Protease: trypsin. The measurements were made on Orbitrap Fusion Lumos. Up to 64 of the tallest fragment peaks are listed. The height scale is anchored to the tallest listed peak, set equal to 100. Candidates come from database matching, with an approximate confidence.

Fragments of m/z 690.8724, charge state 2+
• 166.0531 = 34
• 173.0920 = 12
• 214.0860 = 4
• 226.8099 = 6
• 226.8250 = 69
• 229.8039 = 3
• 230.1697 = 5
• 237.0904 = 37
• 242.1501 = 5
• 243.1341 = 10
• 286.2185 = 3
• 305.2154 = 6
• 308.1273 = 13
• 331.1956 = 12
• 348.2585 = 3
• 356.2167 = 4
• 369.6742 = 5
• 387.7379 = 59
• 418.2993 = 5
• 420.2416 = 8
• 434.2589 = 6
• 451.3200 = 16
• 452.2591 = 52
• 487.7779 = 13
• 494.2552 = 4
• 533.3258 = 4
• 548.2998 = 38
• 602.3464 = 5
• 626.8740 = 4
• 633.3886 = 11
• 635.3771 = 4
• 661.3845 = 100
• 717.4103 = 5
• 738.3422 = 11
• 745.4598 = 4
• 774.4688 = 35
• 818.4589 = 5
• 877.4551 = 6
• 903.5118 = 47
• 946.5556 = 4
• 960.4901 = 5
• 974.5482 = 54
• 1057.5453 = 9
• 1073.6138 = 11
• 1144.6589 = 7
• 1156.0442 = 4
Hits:
1. [+304.2071]-DQIIEAVAAM[+15.9949]: near certain
Elemental formula: C53[13C]7H102N12[15N]2O20S
Calculated monoisotopic mass: 1379.7291 Da
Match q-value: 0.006
Peptide ends: one end was not made by the enzyme
Peaks accounted for: b3 = 661.3845, b6 = 974.5482, b5 = 903.5118, b2 = 548.2998, y2 = 237.0904, b4 = 774.4688, y1 = 166.0531, y3 = 308.1273, y2-CH4SO = 173.0920, a3 = 633.3886, b7 = 1073.6138, IE internal = 243.1341, b1 = 420.2416, b8 = 1144.6589, tag ion = 305.2154, QI internal = 242.1501, a6 = 946.5556, IIE internal = 356.2167